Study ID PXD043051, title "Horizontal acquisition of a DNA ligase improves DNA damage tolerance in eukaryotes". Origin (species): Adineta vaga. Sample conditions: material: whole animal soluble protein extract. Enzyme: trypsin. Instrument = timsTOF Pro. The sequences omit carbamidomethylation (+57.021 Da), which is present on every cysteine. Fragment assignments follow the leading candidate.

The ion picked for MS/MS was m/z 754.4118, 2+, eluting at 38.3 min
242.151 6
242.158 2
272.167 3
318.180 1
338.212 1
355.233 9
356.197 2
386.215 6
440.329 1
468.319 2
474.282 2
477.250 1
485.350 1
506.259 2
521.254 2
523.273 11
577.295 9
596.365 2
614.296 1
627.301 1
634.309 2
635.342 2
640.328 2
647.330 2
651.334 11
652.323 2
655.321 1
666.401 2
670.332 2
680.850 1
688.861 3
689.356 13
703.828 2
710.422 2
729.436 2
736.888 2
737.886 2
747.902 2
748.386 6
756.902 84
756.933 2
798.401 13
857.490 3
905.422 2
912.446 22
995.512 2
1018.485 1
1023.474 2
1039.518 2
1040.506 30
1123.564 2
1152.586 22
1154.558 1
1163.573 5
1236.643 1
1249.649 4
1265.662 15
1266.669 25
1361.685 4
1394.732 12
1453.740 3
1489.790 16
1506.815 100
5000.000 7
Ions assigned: y3 +NPR (386.215) | y4 +H (523.273) | y5 +Q (651.334) | y6 +F (798.401) | y7 +N (912.446) | y8 +Q (1040.506) | y9++ +L (577.295) | y10 +I (1266.669) | y11 +Q (1394.732) | b2 +IQ (242.151) | b3 +I (355.233) | b4 +L (468.319) | b6 +QN (710.422) | b7 +F (857.490) | b10 +QHN (1236.643) | y5-NH3 (634.309) | y8-NH3 (1023.474) | y10-NH3 (1249.649) | y11-NH3++ (689.356) | b3-NH3 (338.212)
Peptide call: IQILQNFQHNPR
Confidence in the match: 99%
Modified residues: none | Chemical formula: C67H106N22O18 | Mass error: +2.3 ppm | Bonds covered: 10 of 11